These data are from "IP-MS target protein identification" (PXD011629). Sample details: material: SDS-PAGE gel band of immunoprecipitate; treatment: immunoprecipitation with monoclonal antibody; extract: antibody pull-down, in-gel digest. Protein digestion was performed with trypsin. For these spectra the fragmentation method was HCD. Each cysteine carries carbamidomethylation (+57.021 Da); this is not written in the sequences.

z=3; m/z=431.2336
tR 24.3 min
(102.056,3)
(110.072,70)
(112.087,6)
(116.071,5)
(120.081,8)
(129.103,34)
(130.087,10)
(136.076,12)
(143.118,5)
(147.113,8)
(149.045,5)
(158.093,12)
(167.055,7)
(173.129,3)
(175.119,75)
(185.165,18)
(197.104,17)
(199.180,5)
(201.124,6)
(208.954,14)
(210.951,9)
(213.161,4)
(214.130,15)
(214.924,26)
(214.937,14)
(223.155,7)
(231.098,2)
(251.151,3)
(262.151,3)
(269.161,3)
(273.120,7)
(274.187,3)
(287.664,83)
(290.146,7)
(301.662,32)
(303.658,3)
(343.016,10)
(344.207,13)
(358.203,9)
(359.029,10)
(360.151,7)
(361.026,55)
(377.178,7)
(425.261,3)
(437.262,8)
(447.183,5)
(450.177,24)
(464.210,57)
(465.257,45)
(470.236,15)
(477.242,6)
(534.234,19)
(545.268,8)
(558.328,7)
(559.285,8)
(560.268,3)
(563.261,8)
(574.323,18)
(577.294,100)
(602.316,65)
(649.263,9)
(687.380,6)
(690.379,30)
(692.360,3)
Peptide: GRPPGHILSSDR
Chance of being right: 0.99
Modifications: none | Elemental formula: C54H90N20O17 | Mass error: -0.2 ppm | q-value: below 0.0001 | Protein match: Deoxynucleotidyltransferase terminal-interacting protein 1 (DNTTIP1, Q9H147) | Residues: 169-180 | Organism: Homo sapiens | Order not fixed by the main ion series: G1-R2, P3-G5
Labelled peaks:
imm H 110.072
imm R-NH3 112.087
y1-NH3 158.093
LS-CO internal 173.129
y1 175.119
b2-NH3 197.104
LS internal 201.124
b2 214.130
HI-CO internal 223.155
HI internal 251.151
y2-NH3 273.120
y2 290.146
b6(2+) 301.662
b7(2+) 358.203
y3-NH3 360.151
y3 377.178
a5 437.262
y4-NH3 447.183
y4 464.210
b5 465.257
y5-NH3 560.268
a6 574.323
y5 577.294
b6 602.316
y6 690.379